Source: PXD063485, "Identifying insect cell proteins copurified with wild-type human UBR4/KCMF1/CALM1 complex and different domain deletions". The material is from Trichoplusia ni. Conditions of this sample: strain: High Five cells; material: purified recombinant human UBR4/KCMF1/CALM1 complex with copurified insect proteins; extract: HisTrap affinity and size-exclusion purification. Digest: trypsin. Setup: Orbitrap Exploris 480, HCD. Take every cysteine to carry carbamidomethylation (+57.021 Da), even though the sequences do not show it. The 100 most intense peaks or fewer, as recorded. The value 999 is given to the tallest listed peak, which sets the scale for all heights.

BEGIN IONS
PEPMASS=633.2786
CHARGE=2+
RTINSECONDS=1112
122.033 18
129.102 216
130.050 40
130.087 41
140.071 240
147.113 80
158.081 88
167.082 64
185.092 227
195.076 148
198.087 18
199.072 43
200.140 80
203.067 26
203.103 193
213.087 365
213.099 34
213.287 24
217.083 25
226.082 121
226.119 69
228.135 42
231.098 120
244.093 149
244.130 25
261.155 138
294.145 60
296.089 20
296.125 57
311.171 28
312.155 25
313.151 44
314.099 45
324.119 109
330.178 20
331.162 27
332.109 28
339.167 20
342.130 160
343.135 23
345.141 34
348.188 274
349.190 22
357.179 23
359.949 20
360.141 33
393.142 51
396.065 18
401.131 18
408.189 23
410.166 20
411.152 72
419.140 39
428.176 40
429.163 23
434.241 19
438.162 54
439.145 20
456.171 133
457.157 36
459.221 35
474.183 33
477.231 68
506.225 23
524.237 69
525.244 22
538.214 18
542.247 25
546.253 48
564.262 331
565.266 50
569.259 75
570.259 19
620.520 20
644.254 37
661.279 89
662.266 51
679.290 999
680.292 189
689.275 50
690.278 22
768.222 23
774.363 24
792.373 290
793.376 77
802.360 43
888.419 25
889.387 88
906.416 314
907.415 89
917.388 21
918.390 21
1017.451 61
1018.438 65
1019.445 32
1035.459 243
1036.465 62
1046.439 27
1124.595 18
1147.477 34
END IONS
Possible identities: {"ETENIDSESNK": "99%"}
Modifications: none; Molecular formula: C49H80N14O25; Monoisotopic mass: 1264.5419 Da; Precursor mass error: +0.6 ppm; Intensity explained: 73%; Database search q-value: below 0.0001; Protein match: Venom dipeptidyl peptidase 4 (LOC113501552, A0A7E5WD01); Protein positions: 364-374
Ions assigned:
129.102: y1-H2O
130.087: y1-NH3
147.113: y1
199.072: int SE-H2O
200.140: int NI-CO
203.067: int DS
203.103: a2
213.087: b2-H2O
217.083: int SE
226.082: int EN-H2O
228.135: int NI
231.098: b2
244.093: int EN
244.130: y2-NH3
261.155: y2
314.099: int DSE-H2O
330.178: y3-H2O
331.162: y3-NH3
332.109: int DSE
339.167: int ENI-H2O
342.130: b3-H2O
343.135: b3-H2O iso1
345.141: int TEN
348.188: y3
349.190: y3 iso1
357.179: int ENI
360.141: b3
419.140: int DSES
456.171: b4-H2O
457.157: b4-NH3
459.221: y4-H2O
474.183: b4
477.231: y4
546.253: y5-H2O
564.262: y5
565.266: y5 iso1
569.259: b5-H2O
570.259: b5-H2O iso1
661.279: y6-H2O
662.266: y6-NH3
679.290: y6
680.292: y6 iso1
774.363: y7-H2O
792.373: y7
793.376: y7 iso1
889.387: y8-NH3
906.416: y8
907.415: y8 iso1
1017.451: y9-H2O
1018.438: y9-NH3
1019.445: y9-NH3 iso1
1035.459: y9
1036.465: y9 iso1